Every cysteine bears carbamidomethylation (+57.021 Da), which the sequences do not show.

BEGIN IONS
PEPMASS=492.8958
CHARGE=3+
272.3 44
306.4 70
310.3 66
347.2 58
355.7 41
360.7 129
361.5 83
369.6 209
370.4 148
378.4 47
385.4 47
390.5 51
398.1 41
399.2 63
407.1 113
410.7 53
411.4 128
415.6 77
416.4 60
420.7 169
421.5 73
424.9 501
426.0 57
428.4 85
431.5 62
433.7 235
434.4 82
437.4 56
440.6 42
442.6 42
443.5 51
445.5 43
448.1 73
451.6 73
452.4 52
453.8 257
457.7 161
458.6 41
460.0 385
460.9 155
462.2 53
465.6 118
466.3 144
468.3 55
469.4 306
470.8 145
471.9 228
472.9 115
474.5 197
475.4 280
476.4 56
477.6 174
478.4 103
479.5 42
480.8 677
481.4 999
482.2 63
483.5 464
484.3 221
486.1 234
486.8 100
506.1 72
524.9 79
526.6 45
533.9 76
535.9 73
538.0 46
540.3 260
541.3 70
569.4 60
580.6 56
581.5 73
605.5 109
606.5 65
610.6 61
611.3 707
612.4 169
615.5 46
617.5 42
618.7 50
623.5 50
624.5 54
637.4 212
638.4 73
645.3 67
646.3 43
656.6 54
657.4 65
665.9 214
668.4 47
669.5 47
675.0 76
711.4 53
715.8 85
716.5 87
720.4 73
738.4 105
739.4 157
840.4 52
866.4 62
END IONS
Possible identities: {"KMM[+15.9949]TETQAEYTK": "low", "KM[+15.9949]MTETQAEYTK": "low"}
These differ only in where the modification sits.
Neutral mass: 1475.666 Da
Peaks accounted for (best match):
  611.3 y5
  424.9 b7-H2O^2+
  469.4 b8^2+
  540.3 y4
  433.7 b7^2+
  665.9 b11^2+ or y11-H2O^2+
  637.4 b5
  420.7 y7^2+
  612.4 y5 iso1
  739.4 y6
  411.4 y3
  407.1 b3
  738.4 b6
  638.4 b5 iso1
  541.3 y4 iso1
  866.4 b7
  840.4 y7

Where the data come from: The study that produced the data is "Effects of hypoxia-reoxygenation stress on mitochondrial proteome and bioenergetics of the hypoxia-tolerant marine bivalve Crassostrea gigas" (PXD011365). Biological source: Magallana gigas. Sample conditions: material: gill mitochondria; extract: phosphoprotein-enriched mitochondrial proteins. Protease used: trypsin. Fragment m/z values are accurate only to about 0.5.